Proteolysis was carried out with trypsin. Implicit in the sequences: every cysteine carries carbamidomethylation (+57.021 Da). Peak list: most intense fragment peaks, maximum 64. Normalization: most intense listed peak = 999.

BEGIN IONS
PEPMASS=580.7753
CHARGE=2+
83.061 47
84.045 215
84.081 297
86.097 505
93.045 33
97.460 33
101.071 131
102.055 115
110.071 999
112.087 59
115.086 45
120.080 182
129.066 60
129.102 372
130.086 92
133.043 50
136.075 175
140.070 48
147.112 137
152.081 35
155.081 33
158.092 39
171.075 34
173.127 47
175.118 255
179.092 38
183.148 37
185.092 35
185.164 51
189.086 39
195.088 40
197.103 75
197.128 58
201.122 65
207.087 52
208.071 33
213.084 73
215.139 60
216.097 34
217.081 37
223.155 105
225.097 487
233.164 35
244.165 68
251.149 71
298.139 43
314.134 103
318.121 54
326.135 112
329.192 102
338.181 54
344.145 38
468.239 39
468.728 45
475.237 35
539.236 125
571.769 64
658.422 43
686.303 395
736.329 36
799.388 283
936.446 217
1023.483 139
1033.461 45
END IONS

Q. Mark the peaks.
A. imm. L/I = 86.097; imm. H = 110.071; imm. R-NH3 = 112.087; imm. F = 120.080; imm. C(cam) = 133.043; y1-NH3 = 158.092; y1 = 175.118; a2 = 197.103; b2-H2O = 207.087; internal HI-CO = 223.155; b2 = 225.097; internal HI = 251.149; y2-NH3 = 318.121; internal SHI = 338.181; b3-H2O = 344.145; y7 2+ = 468.728; b4 = 475.237; y4 = 539.236; precursor-H2O 2+ = 571.769; y5 = 686.303; y6 = 799.388; y7 = 936.446; y8 = 1023.483

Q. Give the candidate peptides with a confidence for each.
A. HSHIFGFCR
Chance of being right: 99%

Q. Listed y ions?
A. y1, y4, y5, y6, y7 and y8.

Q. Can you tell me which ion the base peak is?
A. m/z 110.071 is labelled imm. H, which refers to the immonium ion of histidine.

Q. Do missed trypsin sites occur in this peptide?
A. No.

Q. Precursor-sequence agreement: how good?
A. Error in ppm: +1.3 (calculated m/z 580.7745).